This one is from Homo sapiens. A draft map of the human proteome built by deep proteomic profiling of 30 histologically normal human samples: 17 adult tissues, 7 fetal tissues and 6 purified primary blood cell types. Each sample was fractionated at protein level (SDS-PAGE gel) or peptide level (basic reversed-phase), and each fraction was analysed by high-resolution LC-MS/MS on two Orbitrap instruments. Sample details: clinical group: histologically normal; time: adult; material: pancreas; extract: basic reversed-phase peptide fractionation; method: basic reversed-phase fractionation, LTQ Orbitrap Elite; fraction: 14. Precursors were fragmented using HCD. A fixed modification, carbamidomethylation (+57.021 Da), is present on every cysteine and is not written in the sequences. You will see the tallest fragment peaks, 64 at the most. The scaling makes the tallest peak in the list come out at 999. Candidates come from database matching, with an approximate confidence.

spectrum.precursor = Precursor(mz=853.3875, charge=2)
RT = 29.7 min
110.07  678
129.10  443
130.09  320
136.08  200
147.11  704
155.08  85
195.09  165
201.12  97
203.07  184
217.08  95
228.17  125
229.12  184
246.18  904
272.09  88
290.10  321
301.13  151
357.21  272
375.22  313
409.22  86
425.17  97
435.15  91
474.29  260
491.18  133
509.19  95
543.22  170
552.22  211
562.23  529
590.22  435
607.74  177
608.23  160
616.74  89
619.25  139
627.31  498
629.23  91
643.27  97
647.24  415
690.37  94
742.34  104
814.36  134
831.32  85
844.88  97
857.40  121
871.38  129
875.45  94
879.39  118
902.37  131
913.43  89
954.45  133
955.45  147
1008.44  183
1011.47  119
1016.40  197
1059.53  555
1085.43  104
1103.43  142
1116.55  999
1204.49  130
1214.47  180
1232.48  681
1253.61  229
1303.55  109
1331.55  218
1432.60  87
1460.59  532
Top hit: SDSYHGPSANSEVEVK
Confidence: high
Mods: none
Calculated mass: 1704.7591 Da
Protein match: Carboxypeptidase A2 (CPA2, P48052)
Order not shown by the fragments: S1-D2, P7-S8
What each peak is: immonium H (110.07), y1-H2O (129.10), y1-NH3 (130.09), immonium Y (136.08), y1 (147.11), int GP (155.08), int HG (195.09), int EV-CO (201.12), b2 (203.07), int SE (217.08), y2-H2O (228.17), int EV (229.12), y2 (246.18), b3-H2O (272.09), b3 (290.10), int YH (301.13), y3-H2O (357.21), y3 (375.22), b4-H2O (435.15), y4 (474.29), b11-H2O(2+) (543.22), b11(2+) (552.22), a5 (562.23), b5 (590.22), b12-H2O(2+) (607.74), b12-NH3(2+) (608.23), b12(2+) (616.74), a6 (619.25), y12(2+) (627.31), b6-H2O (629.23), b6 (647.24), y6 (690.37), b8 (831.32), y8 (875.45), b9 (902.37), b10 (1016.40), y10 (1059.53), b11-H2O (1085.43), b11 (1103.43), y11 (1116.55), a12 (1204.49), b12-H2O (1214.47), b12 (1232.48), y12 (1253.61), a13 (1303.55), b13 (1331.55), a14 (1432.60), b14 (1460.59)